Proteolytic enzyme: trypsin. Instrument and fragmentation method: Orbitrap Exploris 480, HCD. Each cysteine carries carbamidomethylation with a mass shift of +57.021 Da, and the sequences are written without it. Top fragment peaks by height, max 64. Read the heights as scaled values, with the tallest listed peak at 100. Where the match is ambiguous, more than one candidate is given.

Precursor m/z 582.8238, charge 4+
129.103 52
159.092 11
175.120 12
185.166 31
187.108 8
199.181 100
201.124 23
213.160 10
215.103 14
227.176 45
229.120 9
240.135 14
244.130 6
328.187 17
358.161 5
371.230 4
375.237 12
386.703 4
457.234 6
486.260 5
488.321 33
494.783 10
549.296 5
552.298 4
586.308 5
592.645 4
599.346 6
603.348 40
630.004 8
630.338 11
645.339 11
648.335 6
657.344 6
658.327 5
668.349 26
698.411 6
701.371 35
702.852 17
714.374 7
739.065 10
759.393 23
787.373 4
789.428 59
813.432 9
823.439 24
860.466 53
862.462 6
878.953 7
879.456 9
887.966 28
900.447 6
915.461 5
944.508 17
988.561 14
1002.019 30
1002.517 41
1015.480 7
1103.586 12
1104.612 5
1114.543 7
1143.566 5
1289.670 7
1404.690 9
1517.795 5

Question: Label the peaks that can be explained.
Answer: 159.09 [immonium W], 175.12 [y1], 185.17 [int(LV-CO)], 187.11 [int(VD-CO)], 199.18 [a2], 201.12 [int(TV)], 213.16 [int(LV)], 215.10 [int(VD)], 227.18 [b2], 229.12 [int(DI)], 244.13 [int(DK)], 328.19 [int(LVD)], 358.16 [int(DIE)], 371.23 [int(IEK)], 375.24 [y3], 386.70 [y6-NH3 2+], 457.23 [int(VDIE)], 486.26 [int(DIEK)], 488.32 [y4], 494.78 [y8 2+], 549.30 [y13 3+], 552.30 [y9 2+], 603.35 [y5], 630.00 [y15 3+], 630.34 [y15 3+ isotope], 645.34 [y10 2+], 668.35 [y16 3+], 701.37 [y17 3+], 702.85 [y11 2+], 739.07 [y18 3+], 759.39 [y12 2+], 789.43 [y6], 823.44 [y13 2+], 860.47 [y7], 878.95 [y14-H2O 2+], 879.46 [y14-NH3 2+], 887.97 [y14 2+], 944.51 [y15 2+], 988.56 [y8], 1002.02 [y16 2+], 1002.52 [y16 2+ isotope], 1103.59 [y9], 1289.67 [y10], 1404.69 [y11]

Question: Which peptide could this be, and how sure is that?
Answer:
#1 ILVDIEKLDWDKAWDITVR: 0.99

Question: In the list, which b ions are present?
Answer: b2.

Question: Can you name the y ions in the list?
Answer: y1, y3, y4, y5, y6, y7, y8, y9, y10, y11, y12, y13, y14, y15, y16, y17 and y18.

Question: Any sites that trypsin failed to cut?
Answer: The missed-cleavage count is 2, with no cut after K7 and K12.

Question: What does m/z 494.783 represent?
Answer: m/z 494.783 is labelled y8 2+, which refers to the last 8 residues (KAWDITVR), charge 2+.